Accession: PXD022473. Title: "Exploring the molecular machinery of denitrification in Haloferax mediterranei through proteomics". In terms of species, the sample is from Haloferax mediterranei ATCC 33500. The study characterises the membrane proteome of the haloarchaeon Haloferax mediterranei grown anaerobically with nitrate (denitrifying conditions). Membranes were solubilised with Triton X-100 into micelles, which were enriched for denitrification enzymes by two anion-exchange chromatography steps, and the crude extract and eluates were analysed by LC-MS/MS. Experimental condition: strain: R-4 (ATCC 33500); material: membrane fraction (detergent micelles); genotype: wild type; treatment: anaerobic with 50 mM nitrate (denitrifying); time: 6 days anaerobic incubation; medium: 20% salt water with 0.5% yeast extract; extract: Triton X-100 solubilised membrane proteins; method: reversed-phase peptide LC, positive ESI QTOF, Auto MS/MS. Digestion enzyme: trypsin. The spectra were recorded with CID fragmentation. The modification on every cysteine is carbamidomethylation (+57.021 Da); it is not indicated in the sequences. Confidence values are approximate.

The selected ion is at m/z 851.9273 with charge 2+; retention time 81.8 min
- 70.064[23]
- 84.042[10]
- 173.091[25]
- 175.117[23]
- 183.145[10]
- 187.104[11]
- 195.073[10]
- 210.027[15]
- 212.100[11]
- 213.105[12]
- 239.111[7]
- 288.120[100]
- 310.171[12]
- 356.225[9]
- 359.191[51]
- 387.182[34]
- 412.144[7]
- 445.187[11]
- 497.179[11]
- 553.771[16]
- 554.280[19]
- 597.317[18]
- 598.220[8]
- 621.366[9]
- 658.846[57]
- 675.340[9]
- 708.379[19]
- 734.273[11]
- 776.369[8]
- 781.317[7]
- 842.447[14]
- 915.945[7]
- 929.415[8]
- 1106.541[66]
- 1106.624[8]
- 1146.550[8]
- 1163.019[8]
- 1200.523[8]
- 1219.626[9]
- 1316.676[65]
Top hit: TADVPLPGSEDFSVLR
Confidence: high, 90%
Mods: none
Chemical formula: C75H119N19O26
Precursor mass error: -10.2 ppm
Share of listed intensity explained: 68%
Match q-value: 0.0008
Source protein: Glycerol-3-phosphate dehydrogenase (glpA, I3R4Z5)
Species: Haloferax mediterranei
Order not shown by the fragments: T1-A2, P7-D11, F12-L15
Assigned peaks: y1 = 175.12; y5 = 621.37; y10 = 1106.54; y10 2+ = 553.77; y11 = 1219.63; y12 = 1316.68; y12 2+ = 658.85; y13 2+ = 708.38; b2 = 173.09; b3 = 288.12; b4 = 387.18; b6 = 597.32; a4 = 359.19; internal SV = 187.10; imm P = 70.06